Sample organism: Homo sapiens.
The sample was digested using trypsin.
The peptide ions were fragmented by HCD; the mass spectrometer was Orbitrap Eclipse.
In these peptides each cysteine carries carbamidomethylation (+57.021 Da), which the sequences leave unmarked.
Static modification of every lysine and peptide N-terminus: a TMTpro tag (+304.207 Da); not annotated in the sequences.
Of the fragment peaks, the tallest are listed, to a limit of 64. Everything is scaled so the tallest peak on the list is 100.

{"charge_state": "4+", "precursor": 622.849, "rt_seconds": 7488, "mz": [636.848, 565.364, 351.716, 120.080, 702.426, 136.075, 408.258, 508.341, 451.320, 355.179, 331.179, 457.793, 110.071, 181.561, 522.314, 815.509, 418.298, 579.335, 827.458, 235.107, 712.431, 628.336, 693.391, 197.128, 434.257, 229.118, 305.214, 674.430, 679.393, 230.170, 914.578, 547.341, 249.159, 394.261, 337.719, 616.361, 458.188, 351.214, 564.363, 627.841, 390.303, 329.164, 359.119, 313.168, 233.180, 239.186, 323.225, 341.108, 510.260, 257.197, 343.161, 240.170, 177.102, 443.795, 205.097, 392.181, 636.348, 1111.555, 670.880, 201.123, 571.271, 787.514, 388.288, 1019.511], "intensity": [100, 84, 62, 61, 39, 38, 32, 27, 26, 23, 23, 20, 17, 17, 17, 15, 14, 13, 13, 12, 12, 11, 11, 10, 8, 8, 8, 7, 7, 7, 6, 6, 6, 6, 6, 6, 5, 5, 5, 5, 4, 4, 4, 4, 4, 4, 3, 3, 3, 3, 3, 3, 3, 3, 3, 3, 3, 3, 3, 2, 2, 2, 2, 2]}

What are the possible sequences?
IFHIVENDLYIDFGGK
Confidence in the match: very strong, 99%
Lower-ranked matches: n/a

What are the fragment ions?
imm(H) (110.07); imm(F) (120.08); imm(Y) (136.08); internal-FG-CO (177.10); internal-VE-CO (201.12); internal-FG (205.10); internal-VE (229.12); intact tag (305.21); internal-END-H2O (341.11); internal-VEN (343.16); b3²⁺ (351.72); internal-END (359.12); a1 (390.30); internal-DLY (392.18); b4²⁺ (408.26); b1 (418.30); y1 (451.32); b5²⁺ (457.79); internal-VEND (458.19); y2 (508.34); b6²⁺ (522.31); b2 (565.36); b7²⁺ (579.34); b8-H2O²⁺ (627.84); b8-NH3²⁺ (628.34); b8²⁺ (636.85); a3 (674.43); b9²⁺ (693.39); b3 (702.43); y4 (712.43); a4 (787.51); b4 (815.51); y5 (827.46); b5 (914.58)

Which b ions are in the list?
b1, b2, b3, b4, b5, b6, b7, b8 and b9.

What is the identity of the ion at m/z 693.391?
The signal at m/z 693.391 corresponds to b9²⁺, namely the first 9 residues (IFHIVENDL), charge 2+.

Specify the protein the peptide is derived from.
Small ribosomal subunit protein bS1m (MRPS28, Q9Y2Q9), residues 104 to 119.

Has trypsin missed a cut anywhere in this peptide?
No.